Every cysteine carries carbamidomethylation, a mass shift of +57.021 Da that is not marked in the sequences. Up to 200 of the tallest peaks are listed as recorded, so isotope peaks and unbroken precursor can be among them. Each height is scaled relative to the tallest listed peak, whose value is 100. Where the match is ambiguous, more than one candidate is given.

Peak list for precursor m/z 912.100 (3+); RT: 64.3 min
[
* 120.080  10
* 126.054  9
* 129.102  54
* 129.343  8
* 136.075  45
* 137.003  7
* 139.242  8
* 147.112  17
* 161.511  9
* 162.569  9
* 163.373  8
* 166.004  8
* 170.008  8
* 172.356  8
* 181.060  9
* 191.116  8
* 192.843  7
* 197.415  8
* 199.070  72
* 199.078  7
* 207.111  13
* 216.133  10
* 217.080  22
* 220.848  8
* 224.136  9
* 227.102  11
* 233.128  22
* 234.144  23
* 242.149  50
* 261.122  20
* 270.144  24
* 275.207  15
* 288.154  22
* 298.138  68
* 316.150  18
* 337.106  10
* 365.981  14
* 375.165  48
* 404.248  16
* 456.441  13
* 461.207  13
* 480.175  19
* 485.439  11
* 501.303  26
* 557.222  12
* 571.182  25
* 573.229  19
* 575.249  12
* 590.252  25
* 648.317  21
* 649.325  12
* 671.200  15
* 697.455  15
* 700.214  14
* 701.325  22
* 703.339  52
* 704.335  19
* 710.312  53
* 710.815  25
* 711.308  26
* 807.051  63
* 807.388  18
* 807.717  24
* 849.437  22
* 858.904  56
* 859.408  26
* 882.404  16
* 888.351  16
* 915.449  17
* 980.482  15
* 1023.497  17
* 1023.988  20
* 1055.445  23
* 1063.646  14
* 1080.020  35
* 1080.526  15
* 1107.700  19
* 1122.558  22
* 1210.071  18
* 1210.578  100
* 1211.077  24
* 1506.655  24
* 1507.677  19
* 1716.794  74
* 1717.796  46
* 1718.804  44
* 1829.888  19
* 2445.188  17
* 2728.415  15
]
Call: (ac)-SSVPYNSQLPISNHLEYDEDEKK
Probability correct: 99%
Modifications: acetylation on the N-terminus | Elemental formula: C119H180N30O44 | Matched intensity: 55% | Bonds covered: 12 of 22 | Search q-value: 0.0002 | Neutral mass: 2733.278 Da
Matched peaks: y1-18 = 129.102, immonium Y = 136.075, y1 = 147.112, b2-18 = 199.070, b2 = 217.080, y2 = 275.207, a3 = 288.154, b3-18 = 298.138, b3 = 316.150, internal-PYN = 375.165, y3 = 404.248, internal-PYNSQ = 590.252, y5 = 648.317, y5 13C = 649.325, y11-18^2 = 701.325, internal-PYNSQL = 703.339, y11^2 = 710.312, y11^2 13C = 710.815, y20^3 = 807.051, y20^3 13C = 807.388, y20^3 13C2 = 807.717, y14^2 = 858.904, y14^2 13C = 859.408, y15^2 = 915.449, y8 = 1055.445, y18^2 = 1080.020, y18^2 13C = 1080.526, y20^2 = 1210.071, y12 = 1506.655, y14 = 1716.794, y14 13C = 1717.796, y14 13C2 = 1718.804, y15 = 1829.888

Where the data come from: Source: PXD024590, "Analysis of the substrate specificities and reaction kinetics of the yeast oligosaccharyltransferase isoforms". In terms of species, the sample is from Saccharomyces cerevisiae. Immunopurified OST complexes (Ost4-1D4 tag) digested by FASP with trypsin; for site occupancy, peptides deglycosylated with EndoH; C18 ZipTip desalting; nanoLC C18 on Q Exactive, HCD data-dependent MS/MS (400–2000 m/z for occupancy, 800–2000 m/z for glycoprofiling). Digestion: trypsin. Spectra were recorded on Q Exactive using HCD fragmentation.